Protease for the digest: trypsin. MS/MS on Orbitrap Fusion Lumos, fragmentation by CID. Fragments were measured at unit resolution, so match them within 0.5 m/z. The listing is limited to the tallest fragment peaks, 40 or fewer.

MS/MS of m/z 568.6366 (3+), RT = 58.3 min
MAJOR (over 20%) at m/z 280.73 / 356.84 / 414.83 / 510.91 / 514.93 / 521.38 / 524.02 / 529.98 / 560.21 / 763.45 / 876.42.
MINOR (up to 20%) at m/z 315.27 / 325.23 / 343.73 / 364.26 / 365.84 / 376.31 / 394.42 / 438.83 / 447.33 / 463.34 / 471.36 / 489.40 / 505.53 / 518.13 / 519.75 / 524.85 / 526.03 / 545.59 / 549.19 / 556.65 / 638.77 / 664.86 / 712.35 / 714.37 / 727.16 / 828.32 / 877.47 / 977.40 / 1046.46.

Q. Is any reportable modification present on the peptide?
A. Yes. Modification(s): a TMT 6/10/11-plex tag on the N-terminus, phosphorylation on S8 and a TMT 6/10/11-plex tag on K11.

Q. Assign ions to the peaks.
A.
ion	m/z
y1 +K[TMT6plex]	376.31
y2 +S	463.34
y3 +P	560.21
y3 2+	280.73
y4 +S[Phospho]	727.16
y4 2+	364.26
y5 +T	828.32
y5 2+	414.83
y6 2+ +I	471.36
b5	763.45
b6 +I	876.42
b6 2+	438.83
b7 +T	977.40
b7 2+	489.40
b10 2+ +S[Phospho]PS	664.86
y4-H3PO4 2+	315.27
y5-H3PO4 2+	365.84
b8-H3PO4	1046.46
b8-H3PO4 2+	524.02
b6 13C	877.47

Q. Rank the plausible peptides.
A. {"[TMT6plex]-VAFSEITS[Phospho]PSK[TMT6plex]": 0.99}

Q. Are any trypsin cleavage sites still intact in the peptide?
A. The peptide contains none.

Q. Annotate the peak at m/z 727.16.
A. The annotation at m/z 727.16 is y4, which stands for the last 4 residues (SPSK), charge 1+.

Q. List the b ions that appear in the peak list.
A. b5, b6, b7 and b10.

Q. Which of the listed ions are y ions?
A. y1, y2, y3, y4, y5 and y6.